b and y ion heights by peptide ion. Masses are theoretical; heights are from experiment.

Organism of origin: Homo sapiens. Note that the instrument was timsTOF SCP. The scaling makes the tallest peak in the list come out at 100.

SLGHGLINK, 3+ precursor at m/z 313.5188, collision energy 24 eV
738.4257;34 [y7] / 681.4042;62 [y6]
544.3453;94 [y5] / 487.3239;100 [y4]
452.2252;45 [b5] / 426.2585;63 [y8++]
341.2057;96 [y6++] / 261.1557;69 [y2]

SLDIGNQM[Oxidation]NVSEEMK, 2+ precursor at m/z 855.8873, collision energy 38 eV
1282.5402;49 [y11] / 983.4172;86 [y8]
836.3818;60 [y7] / 728.3574;41 [b7]
623.2705;58 [y5] / 486.2558;100 [b5]
429.2344;65 [b4] / 316.1503;86 [b3]

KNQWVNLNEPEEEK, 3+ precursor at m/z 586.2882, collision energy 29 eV
997.5214;57 [b8] / 987.4630;45 [y8]
883.4785;46 [b7] / 874.3788;30 [y7]
770.3944;43 [b6] / 760.3359;58 [y6]
693.8304;99 [y11++] / 656.3515;86 [b5]
631.2933;73 [y5] / 563.7856;91 [b9++]
557.2831;62 [b4] / 534.2406;59 [y4]
499.2643;78 [b8++] / 494.2351;66 [y8++]
442.2429;66 [b7++] / 385.7008;79 [b6++]
371.2037;72 [b3] / 328.6794;59 [b5++]
316.1503;100 [y5++] / 276.1554;54 [y2]

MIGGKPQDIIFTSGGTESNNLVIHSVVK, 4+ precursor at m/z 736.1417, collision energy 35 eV
944.9918;32 [y18++] / 940.4921;41 [b9]
871.4576;56 [y17++] / 827.4080;64 [b8]
820.9338;39 [y16++] / 781.4930;54 [y7]
748.9070;37 [y14++] / 682.4246;41 [y6]
605.3511;69 [y11++] / 569.3406;57 [y5]
487.2697;62 [b5] / 470.7497;52 [b9++]
414.2076;100 [b8++]

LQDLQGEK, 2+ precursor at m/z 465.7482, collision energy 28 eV
817.4050;46 [y7] / 784.3835;43 [b7]
689.3464;100 [y6] / 655.3409;29 [b6]
598.3195;32 [b5] / 574.3195;41 [y5]
470.2609;44 [b4] / 461.2354;20 [y4]
357.1768;48 [b3] / 333.1768;47 [y3]
242.1499;22 [b2]

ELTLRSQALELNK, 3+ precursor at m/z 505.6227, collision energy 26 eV
899.4945;59 [b8] / 687.4036;37 [y6]
636.8671;100 [y11++] / 586.3433;42 [y10++]
503.2824;34 [y4] / 374.2398;39 [y3]

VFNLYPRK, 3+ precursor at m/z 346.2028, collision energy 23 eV
790.4570;49 [y6] / 676.4141;90 [y5]
563.3300;78 [y4] / 400.2667;28 [y3]
361.1870;81 [b3] / 247.1441;100 [b2]

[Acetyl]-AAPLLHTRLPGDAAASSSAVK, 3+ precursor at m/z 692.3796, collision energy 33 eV
1284.7059;62 [b12] / 1015.6047;14 [b9]
965.0131;78 [b20++] / 963.4742;22 [y11]
946.0234;85 [y19++] / 915.4789;75 [b19++]
902.5207;18 [b8] / 840.9550;100 [y17++]
836.4443;53 [b17++] / 791.4258;27 [y9]
784.4130;66 [y16++] / 749.4122;81 [b15++]
746.4196;46 [b7] / 720.3887;41 [y8]
715.8835;91 [y15++] / 649.3515;20 [y7]
645.3719;48 [b6] / 642.8566;69 [b12++]
587.3091;68 [y13++] / 578.3144;49 [y6]
530.7671;81 [y12++] / 508.3060;96 [b9++]
451.7640;96 [b8++] / 396.2165;88 [y9++]
395.2289;45 [b4] / 325.1794;86 [y7++]
317.2183;43 [y3] / 282.1448;67 [b3]

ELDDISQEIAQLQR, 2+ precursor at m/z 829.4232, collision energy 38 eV
1114.5262;40 [b10] / 1072.5746;10 [y9]
985.5425;44 [y8] / 930.4051;80 [b8]
857.4839;48 [y7] / 728.4413;100 [y6]
673.3039;52 [b6] / 615.3573;21 [y5]
586.2719;90 [b5] / 544.3202;34 [y4]
473.1878;47 [b4] / 416.2616;87 [y3]

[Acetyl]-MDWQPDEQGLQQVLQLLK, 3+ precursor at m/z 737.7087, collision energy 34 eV
841.5505;31 [y7] / 804.9514;100 [y14++]
713.4920;62 [y6] / 614.4236;27 [y5]
501.3395;51 [y4] / 475.1646;28 [b3]

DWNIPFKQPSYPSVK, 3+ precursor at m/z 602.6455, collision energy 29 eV
1033.5676;46 [y9] / 1029.5153;51 [b8]
905.4727;51 [y8] / 777.4141;30 [y7]
773.3617;70 [b6] / 752.9116;65 [y13++]
695.8901;65 [y12++] / 680.3614;48 [y6]
639.3481;100 [y11++] / 593.3293;14 [y5]
590.8217;74 [y10++] / 529.2405;84 [b4]
517.2875;82 [y9++] / 430.2660;81 [y4]
416.1565;57 [b3] / 333.2133;65 [y3]
302.1135;51 [b2]